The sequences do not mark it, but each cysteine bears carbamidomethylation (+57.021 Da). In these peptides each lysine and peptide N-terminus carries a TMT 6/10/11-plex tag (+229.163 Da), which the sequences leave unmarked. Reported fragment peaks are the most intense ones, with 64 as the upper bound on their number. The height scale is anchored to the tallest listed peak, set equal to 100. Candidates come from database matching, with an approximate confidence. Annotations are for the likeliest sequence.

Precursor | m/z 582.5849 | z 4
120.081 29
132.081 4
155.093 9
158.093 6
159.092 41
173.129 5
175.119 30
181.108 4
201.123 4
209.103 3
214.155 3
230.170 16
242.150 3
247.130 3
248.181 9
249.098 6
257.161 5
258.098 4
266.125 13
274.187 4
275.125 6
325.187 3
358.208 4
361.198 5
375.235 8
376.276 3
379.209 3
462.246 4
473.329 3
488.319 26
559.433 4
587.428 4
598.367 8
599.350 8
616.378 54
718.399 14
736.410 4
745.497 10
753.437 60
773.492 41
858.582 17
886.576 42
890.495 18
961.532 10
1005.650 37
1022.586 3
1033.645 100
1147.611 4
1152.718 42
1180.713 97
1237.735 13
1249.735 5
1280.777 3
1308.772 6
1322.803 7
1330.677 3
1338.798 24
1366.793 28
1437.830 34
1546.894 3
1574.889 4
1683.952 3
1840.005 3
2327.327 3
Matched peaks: 175.119 is y(1), 274.187 is y(2), 375.235 is y(3), 488.319 is y(4), 616.378 is y(5), 753.437 is y(6), 890.495 is y(7), 961.532 is y(8), 1147.611 is y(9), 587.428 is b(1), 773.492 is b(3), 886.576 is b(4), 1033.645 is b(5), 1180.713 is b(6), 1366.793 is b(7), 1437.830 is b(8), 1574.889 is b(9), 1840.005 is b(11), 158.093 is y(1)-NH3, 257.161 is y(2)-NH3, 358.208 is y(3)-NH3, 598.367 is y(5)-H2O, 599.350 is y(5)-NH3, 736.410 is y(6)-NH3, 559.433 is a(1), 745.497 is a(3), 858.582 is a(4), 1005.650 is a(5), 1152.718 is a(6), 1338.798 is a(7), 1546.894 is a(9), 2327.327 is prec, 173.129 is int. TV-CO, 181.108 is int. AH-CO, 201.123 is int. TV, 209.103 is int. AH, 214.155 is int. QL-CO, 242.150 is int. QL, 247.130 is int. HH-CO, 266.125 is int. HQ, 275.125 is int. HH, 379.209 is int. HQL, 120.081 is imm(F), 159.092 is imm(W), 230.170 is tag ion
First choice: KGELFFWAHHQLTVR (very high)
Modifications: only the fixed ones
Calculated monoisotopic mass: 2326.3104 Da
Precursor error: +0.0 ppm
Explained intensity: 89%
Stretches of unproven order: G2-E3

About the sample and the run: The sample: organism: Eulimnogammarus cyaneus; material: whole body; mixed conditions: heat shock (24.6 °C, 24 h), control 6 °C before and after exposition, pooled reference. Proteins were digested with trypsin. Mass spectrometer: Q Exactive. Charge deconvolution was applied to those fragments whose charge was readable.